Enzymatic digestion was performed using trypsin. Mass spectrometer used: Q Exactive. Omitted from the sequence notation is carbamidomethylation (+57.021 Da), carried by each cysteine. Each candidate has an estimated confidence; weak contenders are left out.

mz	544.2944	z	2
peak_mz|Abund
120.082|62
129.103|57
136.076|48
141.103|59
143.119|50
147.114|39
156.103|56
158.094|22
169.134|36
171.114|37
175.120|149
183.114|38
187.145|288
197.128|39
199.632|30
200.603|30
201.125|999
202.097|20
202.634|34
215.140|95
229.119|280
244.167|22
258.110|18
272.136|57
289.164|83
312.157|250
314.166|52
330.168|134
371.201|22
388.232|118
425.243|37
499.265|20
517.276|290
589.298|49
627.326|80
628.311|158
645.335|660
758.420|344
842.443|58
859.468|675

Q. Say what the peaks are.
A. 175.12 is y1, 289.16 is y2, 388.23 is y3, 517.28 is y4, 645.34 is y5, 758.42 is y6, 859.47 is y7, 229.12 is b2, 330.17 is b3, 158.09 is y1-17, 272.14 is y2-17, 499.27 is y4-18, 627.33 is y5-18, 628.31 is y5-17, 314.17 is y5-18^2, 842.44 is y7-17, 312.16 is b3-18, 425.24 is b4-18, 201.13 is a2, 187.15 is int(IT-28), 197.13 is int(IT-18), 215.14 is int(IT), 258.11 is int(QE)

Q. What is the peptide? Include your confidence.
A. DITLQEVNR
Confidence: 0.99
Next best: nothing close

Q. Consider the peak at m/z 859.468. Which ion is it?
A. Ion: y7. m/z: 859.468. Corresponds to the last 7 residues (TLQEVNR), charge 1+.

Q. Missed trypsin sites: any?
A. None.

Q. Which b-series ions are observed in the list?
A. b2 and b3.